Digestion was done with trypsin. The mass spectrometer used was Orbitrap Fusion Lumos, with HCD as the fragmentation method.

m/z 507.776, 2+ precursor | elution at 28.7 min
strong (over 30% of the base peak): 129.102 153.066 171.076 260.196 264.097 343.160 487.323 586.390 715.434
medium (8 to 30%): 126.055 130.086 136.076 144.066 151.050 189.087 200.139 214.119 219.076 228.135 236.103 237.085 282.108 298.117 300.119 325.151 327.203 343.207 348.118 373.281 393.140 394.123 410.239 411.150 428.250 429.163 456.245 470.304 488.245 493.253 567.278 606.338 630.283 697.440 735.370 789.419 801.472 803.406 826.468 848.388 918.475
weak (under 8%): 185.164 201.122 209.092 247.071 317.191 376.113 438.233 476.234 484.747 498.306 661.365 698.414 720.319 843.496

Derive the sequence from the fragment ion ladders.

The precursor's neutral mass is 1013.537 Da, given m/z 507.776 and charge 2+.

y ladder, read from the C-terminal end, beginning with water plus a proton (19.018):
y2 260.196: +241.178 = possibly K + L/I (order not shown)
y3 373.281: +113.085 = L/I
y4 487.323: +114.042 = N
y5 586.390: +99.067 = V
y6 715.434: +129.044 = E
y7 843.496: +128.062 = Q
From the final y ion to the full peptide (MH+): 171.05 = possibly G + N (order not shown)

The b series goes from the N-terminus, and its starting value is a proton (1.007):
b 300.119: +299.112 = a gap of unknown composition
b 429.163: +129.044 = E

Sequence with mass gaps: (171.05 Da)QEVNL(241.178 Da). Any L could be I.

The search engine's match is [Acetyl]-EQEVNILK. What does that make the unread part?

171.05: [Acetyl]-E, 171.053 by calculation
241.178: LK, 241.179 by calculation
The whole peptide comes to 1013.539 Da, against 1013.537 measured.

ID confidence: 85%
Labelled peaks: {"y2+": 260.196, "y3+": 373.281, "y4+": 487.323, "y5+": 586.390, "y6+": 715.434, "y7+": 843.496, "b2+": 300.119, "b3+": 429.163, "y1-H2O+": 129.102, "y1-NH3+": 130.086, "y6-NH3+": 698.414, "y7-NH3+": 826.468, "b2-H2O+": 282.108, "b3-H2O+": 411.150, "a1+": 144.066, "int(EVN-H2O)": 325.151, "int(VNI)": 327.203, "int(EVN)": 343.160, "int(EVNI)": 456.245}